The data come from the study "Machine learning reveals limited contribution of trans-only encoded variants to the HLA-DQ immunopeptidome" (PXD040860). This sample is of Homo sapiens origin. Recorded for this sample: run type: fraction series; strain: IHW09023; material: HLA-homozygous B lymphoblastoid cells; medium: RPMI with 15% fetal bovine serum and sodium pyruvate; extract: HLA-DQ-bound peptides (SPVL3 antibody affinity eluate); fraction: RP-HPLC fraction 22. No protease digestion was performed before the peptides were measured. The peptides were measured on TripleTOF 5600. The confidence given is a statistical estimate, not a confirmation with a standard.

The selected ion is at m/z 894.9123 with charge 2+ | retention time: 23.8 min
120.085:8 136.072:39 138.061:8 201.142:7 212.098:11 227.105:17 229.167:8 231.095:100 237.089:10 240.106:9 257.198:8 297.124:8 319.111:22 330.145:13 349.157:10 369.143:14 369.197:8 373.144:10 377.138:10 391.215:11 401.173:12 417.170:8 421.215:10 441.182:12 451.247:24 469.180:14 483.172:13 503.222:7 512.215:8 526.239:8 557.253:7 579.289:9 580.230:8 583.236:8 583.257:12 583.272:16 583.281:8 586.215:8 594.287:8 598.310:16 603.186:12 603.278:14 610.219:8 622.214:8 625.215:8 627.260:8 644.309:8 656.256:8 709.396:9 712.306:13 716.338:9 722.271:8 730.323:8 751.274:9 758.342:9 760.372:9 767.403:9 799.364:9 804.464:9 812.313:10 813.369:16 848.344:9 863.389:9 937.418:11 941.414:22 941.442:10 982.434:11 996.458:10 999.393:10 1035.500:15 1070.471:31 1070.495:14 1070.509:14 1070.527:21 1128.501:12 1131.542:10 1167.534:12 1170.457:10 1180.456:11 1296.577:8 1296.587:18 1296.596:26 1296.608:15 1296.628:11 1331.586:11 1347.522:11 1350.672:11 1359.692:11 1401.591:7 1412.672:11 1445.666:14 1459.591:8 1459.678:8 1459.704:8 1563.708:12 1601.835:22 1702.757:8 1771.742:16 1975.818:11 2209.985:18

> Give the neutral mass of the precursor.
1787.810 Da, obtained as 2 × (m/z − 1.00728).

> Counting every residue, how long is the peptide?
Residues: 15.

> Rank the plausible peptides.
KPEGWLDDEPEYVPD (confidence 0.99)

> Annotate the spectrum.
y2 +PD (231.095); y7 (848.344); y13 (1563.708); b5 (598.310); b8 +LDD (941.442); b9 +E (1070.471); b10 +P (1167.534); b11 +E (1296.577); b12 +Y (1459.678); b12(2+) (730.323)

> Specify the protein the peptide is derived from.
Calnexin (CANX, P27824), residues 319 to 333.

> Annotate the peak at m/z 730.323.
That peak, m/z 730.323, is b12(2+): the first 12 residues (KPEGWLDDEPEY), charge 2+.

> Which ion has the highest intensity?
The peak at m/z 231.095 is assigned to y2, which represents the last 2 residues (PD), charge 1+.